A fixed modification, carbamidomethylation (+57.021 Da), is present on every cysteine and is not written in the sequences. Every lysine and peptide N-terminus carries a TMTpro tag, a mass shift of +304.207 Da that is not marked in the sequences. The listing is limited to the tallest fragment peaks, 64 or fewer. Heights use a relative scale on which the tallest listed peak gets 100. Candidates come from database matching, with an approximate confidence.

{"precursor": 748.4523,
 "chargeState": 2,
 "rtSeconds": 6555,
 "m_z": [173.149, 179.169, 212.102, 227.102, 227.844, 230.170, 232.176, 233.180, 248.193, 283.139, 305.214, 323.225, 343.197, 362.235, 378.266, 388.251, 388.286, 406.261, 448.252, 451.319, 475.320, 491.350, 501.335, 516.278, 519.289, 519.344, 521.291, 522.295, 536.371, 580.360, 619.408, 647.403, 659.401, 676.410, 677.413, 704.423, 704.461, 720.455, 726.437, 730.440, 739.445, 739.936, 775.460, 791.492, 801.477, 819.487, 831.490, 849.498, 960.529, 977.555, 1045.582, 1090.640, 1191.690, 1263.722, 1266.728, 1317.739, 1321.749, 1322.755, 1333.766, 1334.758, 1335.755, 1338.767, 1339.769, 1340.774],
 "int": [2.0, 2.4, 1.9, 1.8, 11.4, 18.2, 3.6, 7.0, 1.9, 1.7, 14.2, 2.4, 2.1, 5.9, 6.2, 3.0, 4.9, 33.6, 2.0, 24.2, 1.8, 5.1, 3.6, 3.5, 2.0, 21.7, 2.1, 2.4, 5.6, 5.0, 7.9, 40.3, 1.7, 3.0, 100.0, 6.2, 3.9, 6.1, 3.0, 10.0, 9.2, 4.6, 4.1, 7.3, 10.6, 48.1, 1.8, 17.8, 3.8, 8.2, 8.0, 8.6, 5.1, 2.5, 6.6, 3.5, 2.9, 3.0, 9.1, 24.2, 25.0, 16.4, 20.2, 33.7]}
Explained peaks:
ion	m/z
y1+	451.319
y2+	580.360
y3+	677.413
y5+	849.498
y6+	977.555
y7+	1090.640
b1+	406.261
b2+	519.344
b3+	647.403
b5+	819.487
b7+	1045.582
y3-H2O+	659.401
y5-H2O+	831.490
y6-NH3+	960.529
b2-H2O+	501.335
b4-H2O+	730.440
b5-H2O+	801.477
a1+	378.266
a2+	491.350
a3+	619.408
a5+	791.492
p-H2O++	739.445
p-NH3++	739.936
int PE	227.102
int LQT	343.197
tag ion	305.214
Sequence: TLQTAPEK 0.99
Explained intensity: 61% | Cleavages seen: 6 of 7 | Organism: Homo sapiens | Neutral mass: 1494.890 Da

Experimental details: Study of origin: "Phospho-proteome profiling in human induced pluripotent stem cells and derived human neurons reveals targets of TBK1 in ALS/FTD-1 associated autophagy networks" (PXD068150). Origin (species): Homo sapiens. Conditions of this sample: method: TMTpro 18-plex, Orbitrap HCD MS2. Cleaved with trypsin. How were the ions fragmented? By HCD.